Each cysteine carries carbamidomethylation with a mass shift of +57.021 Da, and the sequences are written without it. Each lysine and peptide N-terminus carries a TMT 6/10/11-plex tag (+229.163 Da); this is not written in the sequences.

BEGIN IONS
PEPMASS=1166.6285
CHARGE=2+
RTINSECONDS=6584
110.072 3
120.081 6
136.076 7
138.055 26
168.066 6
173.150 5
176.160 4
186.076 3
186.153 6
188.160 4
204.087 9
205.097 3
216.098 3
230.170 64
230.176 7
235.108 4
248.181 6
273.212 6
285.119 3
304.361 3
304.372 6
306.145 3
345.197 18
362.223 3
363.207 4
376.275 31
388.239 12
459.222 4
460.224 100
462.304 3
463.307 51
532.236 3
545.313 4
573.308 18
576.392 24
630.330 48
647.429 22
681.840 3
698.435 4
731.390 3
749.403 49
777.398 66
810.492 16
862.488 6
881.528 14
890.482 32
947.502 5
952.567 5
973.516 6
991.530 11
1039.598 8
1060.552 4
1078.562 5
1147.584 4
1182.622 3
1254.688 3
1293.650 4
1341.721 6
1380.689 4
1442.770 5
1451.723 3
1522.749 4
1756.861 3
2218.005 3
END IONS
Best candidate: DDLGFITSSQSAAYAISK (high)
Formula: C98[13C]8H168N22[15N]2O34
Share of listed intensity explained: 82%
Bond coverage: 16 of 17
Protein match: Glucose-6-phosphate exchanger SLC37A4 (SLC37A4, O43826)
Position in protein: 47-64
Taxon: Homo sapiens
Order not shown by the fragments: S9-Q10
Peak annotations: y1 = 376.275, y2 = 463.307, y3 = 576.392, y4 = 647.429, y5 = 810.492, y6 = 881.528, y7 = 952.567, y8 = 1039.598, y10 = 1254.688, y11 = 1341.721, y12 = 1442.770, b1 = 345.197, b2 = 460.224, b3 = 573.308, b4 = 630.330, b5 = 777.398, b6 = 890.482, b7 = 991.530, b8 = 1078.562, b10 = 1293.650, b11 = 1380.689, b12 = 1451.723, b13 = 1522.749, b15 = 1756.861, b7-18 = 973.516, b8-18 = 1060.552, b9-18 = 1147.584, a3 = 545.313, a5 = 749.403, a6 = 862.488, GF internal = 205.097, SQ internal = 216.098, AY internal = 235.108, AAY internal = 306.145, imm. F = 120.081, imm. Y = 136.076, cleaved tag = 230.170

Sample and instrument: The origin of the sample is Homo sapiens. Recorded for this sample: run type: fraction series; material: cells; fraction: 5. enzyme=trypsin. Acquisition details: instrument Q Exactive HF, fragmentation HCD.